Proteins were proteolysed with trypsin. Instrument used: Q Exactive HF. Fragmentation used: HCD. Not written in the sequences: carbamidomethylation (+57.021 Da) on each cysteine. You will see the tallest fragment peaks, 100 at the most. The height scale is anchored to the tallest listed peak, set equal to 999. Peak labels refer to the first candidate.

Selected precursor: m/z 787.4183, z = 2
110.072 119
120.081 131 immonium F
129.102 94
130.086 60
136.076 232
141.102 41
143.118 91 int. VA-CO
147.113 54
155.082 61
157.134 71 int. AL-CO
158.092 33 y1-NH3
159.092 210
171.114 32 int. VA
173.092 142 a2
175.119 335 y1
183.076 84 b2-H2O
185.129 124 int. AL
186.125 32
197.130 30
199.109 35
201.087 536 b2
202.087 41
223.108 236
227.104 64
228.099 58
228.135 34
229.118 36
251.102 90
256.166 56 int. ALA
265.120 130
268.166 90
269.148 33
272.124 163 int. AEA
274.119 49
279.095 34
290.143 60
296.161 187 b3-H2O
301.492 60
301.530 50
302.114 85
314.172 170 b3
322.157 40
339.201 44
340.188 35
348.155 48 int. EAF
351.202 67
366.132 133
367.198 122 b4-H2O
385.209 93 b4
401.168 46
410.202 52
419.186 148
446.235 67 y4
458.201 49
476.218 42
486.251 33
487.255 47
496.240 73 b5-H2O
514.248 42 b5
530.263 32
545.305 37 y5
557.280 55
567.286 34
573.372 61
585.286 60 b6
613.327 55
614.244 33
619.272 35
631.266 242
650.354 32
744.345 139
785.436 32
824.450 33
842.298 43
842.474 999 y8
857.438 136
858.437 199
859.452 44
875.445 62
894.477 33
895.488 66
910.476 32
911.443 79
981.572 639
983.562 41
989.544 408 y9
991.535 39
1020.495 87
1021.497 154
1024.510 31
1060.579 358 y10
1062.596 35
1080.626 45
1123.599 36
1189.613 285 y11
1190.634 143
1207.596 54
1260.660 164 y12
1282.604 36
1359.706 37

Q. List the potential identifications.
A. EALAEAFPSLVAAER
Conf.: 0.99
Likely co-fragmented peptide: SYDWYLLPDEDR, 2+, precursor 786.36. Ions: b2 = 251.10, b3 = 366.13, y3 = 419.19, y5 = 631.27, y7 = 857.44, y8 = 1020.50